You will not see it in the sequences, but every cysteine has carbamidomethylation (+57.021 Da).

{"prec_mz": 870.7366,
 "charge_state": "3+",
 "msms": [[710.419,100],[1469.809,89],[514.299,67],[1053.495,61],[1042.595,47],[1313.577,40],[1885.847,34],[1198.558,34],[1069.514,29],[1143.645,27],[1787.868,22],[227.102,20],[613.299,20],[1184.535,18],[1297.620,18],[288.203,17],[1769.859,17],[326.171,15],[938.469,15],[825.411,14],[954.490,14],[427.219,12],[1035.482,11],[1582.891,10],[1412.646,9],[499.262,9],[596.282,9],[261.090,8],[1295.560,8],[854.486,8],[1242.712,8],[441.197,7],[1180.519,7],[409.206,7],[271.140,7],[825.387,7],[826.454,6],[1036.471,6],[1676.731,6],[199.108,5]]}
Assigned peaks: y2 288.203, y4 514.299, y6 710.419, y8 954.490, y9 1069.514, y10 1198.558, y11 1297.620, b4 499.262, b5 613.299, b7 825.387, b8 938.469, b9 1053.495, b10 1184.535, b11 1313.577, b12 1412.646, b5-NH3 596.282, b9-H2O 1035.482, b9-NH3 1036.471, b11-H2O 1295.560, internal PE-CO 199.108, internal PE 227.102, internal ME 261.090, internal PDL 326.171, internal DPVP 409.206, internal PDLD 441.197
Proposed sequence: QRVDNPDLDMEVEDEDPVPEIR (firm)
Precursor mass error: -1.4 ppm; Backbone bonds with an ion: 13 of 21; Organism: Nematostella vectensis; Neutral mass: 2609.188 Da; Order not fixed by the main ion series: Q1-D4, P6-D7, E15-D16, P17-V18, P19-E20, I21-R22

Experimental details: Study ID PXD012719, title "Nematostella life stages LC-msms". Species of origin: Nematostella vectensis. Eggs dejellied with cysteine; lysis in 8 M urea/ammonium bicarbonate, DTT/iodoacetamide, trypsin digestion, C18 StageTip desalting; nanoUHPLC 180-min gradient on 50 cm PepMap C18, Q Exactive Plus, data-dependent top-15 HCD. Peptides were generated by digestion with trypsin. Fragments with a clear isotope pattern were recalculated as singly charged ions.